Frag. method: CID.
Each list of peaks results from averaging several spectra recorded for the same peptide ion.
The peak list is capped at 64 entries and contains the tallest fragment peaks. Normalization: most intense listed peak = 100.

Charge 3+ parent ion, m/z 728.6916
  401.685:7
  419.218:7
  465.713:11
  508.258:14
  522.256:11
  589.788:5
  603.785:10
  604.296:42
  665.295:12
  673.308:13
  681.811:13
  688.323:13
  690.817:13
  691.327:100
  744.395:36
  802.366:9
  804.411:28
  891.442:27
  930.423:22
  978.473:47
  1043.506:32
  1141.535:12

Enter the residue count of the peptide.
Number of residues: 20.

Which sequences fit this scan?
AKEDMLNQLYSSISGQSNAK
How sure: secure, 99%

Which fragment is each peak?
b7^2+ (401.685); y4 (419.218); b8^2+ (465.713); b9^2+ (522.256); b10^2+ (603.785); y6 (604.296); b12-H2O^2+ (681.811); b6 (688.323); b12^2+ (690.817); y7 (691.327); b7 (802.366); y8 (804.411); y9 (891.442); b8 (930.423); y10 (978.473); b9 (1043.506); y11 (1141.535)

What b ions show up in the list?
b6, b7, b8, b9, b10 and b12.

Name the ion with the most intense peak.
m/z 691.327 is identified as y7, representing the last 7 residues (SGQSNAK), charge 1+.